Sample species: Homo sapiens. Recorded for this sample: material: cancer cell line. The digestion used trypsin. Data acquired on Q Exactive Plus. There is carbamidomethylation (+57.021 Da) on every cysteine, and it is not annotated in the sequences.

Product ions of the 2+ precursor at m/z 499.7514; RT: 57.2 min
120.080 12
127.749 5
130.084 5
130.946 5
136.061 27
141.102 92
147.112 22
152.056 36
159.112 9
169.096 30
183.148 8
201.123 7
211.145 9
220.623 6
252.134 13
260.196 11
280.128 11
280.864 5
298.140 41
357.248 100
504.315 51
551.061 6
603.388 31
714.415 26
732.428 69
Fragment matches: [(147.112, "y1"), (260.196, "y2"), (357.248, "y3"), (504.315, "y4"), (603.388, "y5"), (732.428, "y6"), (130.084, "y1-NH3"), (714.415, "y6-H2O"), (169.096, "b2-H3PO4"), (298.140, "b3-H3PO4"), (183.148, "internal-PL-CO"), (211.145, "internal-PL"), (120.080, "imm. F")]
Matches:
  S(ph)VEVFPLK - near certain, 99%
Modified residues: phosphorylation on S1; Molecular formula: C44H72N9O15P; Precursor mass error: -0.3 ppm; Explained intensity: 65%; Backbone bonds with an ion: 6 of 7; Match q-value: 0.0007; Organism: Homo sapiens; Precursor neutral mass: 997.488 Da